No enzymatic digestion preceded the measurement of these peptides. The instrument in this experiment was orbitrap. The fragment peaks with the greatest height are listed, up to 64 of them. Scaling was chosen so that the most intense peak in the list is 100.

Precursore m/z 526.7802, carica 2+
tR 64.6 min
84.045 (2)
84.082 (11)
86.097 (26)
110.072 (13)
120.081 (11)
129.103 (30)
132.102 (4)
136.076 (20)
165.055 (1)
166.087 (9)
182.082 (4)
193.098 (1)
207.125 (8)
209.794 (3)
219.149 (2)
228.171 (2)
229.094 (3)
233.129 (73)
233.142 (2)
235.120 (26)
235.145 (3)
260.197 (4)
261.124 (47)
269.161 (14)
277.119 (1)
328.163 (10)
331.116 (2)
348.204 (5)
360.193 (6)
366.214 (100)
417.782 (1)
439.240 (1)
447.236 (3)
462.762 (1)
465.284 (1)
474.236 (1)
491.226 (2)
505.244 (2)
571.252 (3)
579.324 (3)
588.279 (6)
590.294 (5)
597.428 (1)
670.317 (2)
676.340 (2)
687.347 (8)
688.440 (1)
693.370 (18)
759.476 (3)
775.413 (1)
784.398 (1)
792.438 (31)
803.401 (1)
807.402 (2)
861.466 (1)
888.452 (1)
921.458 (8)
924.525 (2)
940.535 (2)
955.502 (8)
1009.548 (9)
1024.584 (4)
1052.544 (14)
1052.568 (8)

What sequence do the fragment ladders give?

The precursor has m/z 526.7802 and charge 2+, which gives a neutral mass of 1051.546 Da.

y series read C-terminus first; origin at water plus a proton (19.018):
y1 132.102: +113.084 = L/I
y2 269.161: +137.059 = H
y3 366.214: +97.053 = P
y4 465.284: +99.070 = V
y5 579.324: +114.040 = N
y6 693.370: +114.046 = N
y7 792.438: +99.068 = V
y8 955.502: +163.064 = Y
The last y ion falls 97.05 short of MH+, which corresponds to P

b series | from N-terminus | start H+ (1.007):
b2 261.124: +260.117 = maybe L/I + M(+15.99), or P + Y; order not shown
b3 360.193: +99.069 = V
b4 474.236: +114.043 = N
b5 588.279: +114.043 = N
b6 687.347: +99.068 = V
b7 784.398: +97.051 = P
b8 921.458: +137.060 = H
Last b -> MH+ - H2O (whole peptide): 113.08 = L/I

Record: peptide PYVNNVPHL, matched; mass 1051.545 Da, calculated. Caveat: nothing in these steps tells L from I.

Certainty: 99%
Ion assignments: 86.097 imm(L/I); 110.072 imm(H); 132.102 y1; 136.076 imm(Y); 207.125 int. PH-CO; 229.094 int. NN; 233.129 a2; 233.142 y4^2; 235.120 int. PH; 261.124 b2; 269.161 y2; 328.163 int. VNN; 348.204 y3-H2O; 360.193 b3; 366.214 y3; 465.284 y4; 474.236 b4; 491.226 int. YVNN; 571.252 b5-NH3; 579.324 y5; 588.279 b5; 670.317 b6-NH3; 676.340 y6-NH3; 687.347 b6; 693.370 y6; 775.413 y7-NH3; 784.398 b7; 792.438 y7; 921.458 b8; 955.502 y8